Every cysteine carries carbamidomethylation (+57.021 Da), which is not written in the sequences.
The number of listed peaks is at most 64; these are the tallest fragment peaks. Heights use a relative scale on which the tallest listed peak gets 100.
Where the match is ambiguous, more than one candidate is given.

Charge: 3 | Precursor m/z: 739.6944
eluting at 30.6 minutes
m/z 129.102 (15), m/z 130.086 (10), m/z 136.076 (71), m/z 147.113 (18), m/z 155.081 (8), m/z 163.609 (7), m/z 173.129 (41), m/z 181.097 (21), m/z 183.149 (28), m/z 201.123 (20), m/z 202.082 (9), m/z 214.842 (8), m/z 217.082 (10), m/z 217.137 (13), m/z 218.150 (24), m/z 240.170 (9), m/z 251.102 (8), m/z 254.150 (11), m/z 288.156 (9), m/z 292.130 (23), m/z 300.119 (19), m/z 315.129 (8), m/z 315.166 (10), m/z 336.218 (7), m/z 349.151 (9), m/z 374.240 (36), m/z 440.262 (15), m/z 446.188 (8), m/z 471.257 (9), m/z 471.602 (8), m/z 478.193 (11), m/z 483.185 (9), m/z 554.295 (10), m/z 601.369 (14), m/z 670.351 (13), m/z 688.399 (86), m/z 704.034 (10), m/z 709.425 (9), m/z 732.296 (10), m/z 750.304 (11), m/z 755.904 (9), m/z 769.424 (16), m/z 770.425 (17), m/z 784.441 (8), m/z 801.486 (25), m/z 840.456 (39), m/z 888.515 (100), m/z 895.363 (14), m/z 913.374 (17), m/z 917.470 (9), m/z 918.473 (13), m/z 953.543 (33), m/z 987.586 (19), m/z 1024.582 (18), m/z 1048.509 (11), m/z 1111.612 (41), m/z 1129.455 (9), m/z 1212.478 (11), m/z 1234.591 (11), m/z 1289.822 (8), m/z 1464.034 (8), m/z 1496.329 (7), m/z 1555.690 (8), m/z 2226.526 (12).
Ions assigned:
y1: 147.113
y2: 218.150
y4: 374.240
y6: 601.369
y7: 688.399
y8: 801.486
y9: 888.515
y10: 987.586
b2: 292.130
b3: 349.151
b4: 478.193
b7: 750.304
b8: 913.374
b10: 1129.455
y1-H2O: 129.102
y1-NH3: 130.086
y2-NH3: 201.123
b7-H2O: 732.296
b8-H2O: 895.363
b11-H2O: 1212.478
int SN: 202.082
int SE: 217.082
int SY: 251.102
int TVS: 288.156
int QGE: 315.129
int ISN: 315.166
immonium Y: 136.076
ID: YQGEQGSYSETVSISNLGVAK, 99%
Molecular formula: C95H149N25O36 | Theoretical neutral mass: 2216.0597 Da | Error: +0.8 ppm | Explained intensity: 53% | Backbone bonds with an ion: 14 of 20 | Order not shown by the fragments: Y1-Q2, Q5-S7, S9-E10, N16-L17, G18-V19

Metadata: Enzymatic digestion was performed using trypsin. Instrument | Q Exactive.